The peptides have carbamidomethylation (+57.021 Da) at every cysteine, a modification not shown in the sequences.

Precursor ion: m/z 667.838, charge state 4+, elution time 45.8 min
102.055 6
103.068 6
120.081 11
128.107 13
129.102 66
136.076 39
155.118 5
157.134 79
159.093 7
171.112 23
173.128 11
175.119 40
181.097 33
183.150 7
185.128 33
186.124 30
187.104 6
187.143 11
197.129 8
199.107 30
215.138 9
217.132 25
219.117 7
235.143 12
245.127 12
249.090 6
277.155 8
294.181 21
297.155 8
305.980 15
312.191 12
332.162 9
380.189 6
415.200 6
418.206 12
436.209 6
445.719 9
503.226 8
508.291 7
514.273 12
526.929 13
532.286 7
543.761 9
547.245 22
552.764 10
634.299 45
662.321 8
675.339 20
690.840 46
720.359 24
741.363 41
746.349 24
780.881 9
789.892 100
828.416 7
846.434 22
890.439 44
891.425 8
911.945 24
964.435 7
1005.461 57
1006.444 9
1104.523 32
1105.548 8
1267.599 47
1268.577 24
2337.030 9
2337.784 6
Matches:
* ALM[Oxidation]TVGKEPFPTIYVDSQKENER | confident, 99%
Modifications: oxidation on M3
Chemical formula: C117H186N30O39S
Monoisotopic mass: 2667.3214 Da
Protein's organism: Homo sapiens
Ion assignments: 102.055: imm E, 120.081: imm F, 136.076: imm Y, 157.134: a2, 171.112: internal PT-CO, 175.119: y1, 181.097: internal PT-H2O, 185.128: b2, 186.124: internal GK, 187.143: internal TI-CO, 197.129: internal TI-H2O, 199.107: internal PT, 215.138: internal TI, 217.132: internal PF-CO, 245.127: internal PF, 249.090: internal M[Oxidation]T, 277.155: internal IY, 294.181: internal PTI-H2O, 312.191: internal PTI, 332.162: b3, 415.200: b4-H2O, 418.206: y3, 445.719: y7++, 503.226: y8++, 514.273: b5-H2O, 526.929: y13+++, 532.286: b5, 543.761: y9-H2O++, 547.245: y4, 552.764: y9++, 634.299: y10++, 675.339: y5, 690.840: y11++, 741.363: y12++, 780.881: y13-H2O++, 789.892: y13++, 828.416: b8-H2O, 846.434: b8, 890.439: y7, 911.945: y15++, 1005.461: y8, 1104.523: y9, 1267.599: y10

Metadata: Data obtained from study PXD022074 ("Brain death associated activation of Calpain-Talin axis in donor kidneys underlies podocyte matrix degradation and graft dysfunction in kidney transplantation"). Species: Homo sapiens. Sample conditions: run type: fraction series; material: kidney cortex biopsy, pooled; fraction: gel slice 12. Protease: trypsin. Acquisition instrument: Q Exactive HF.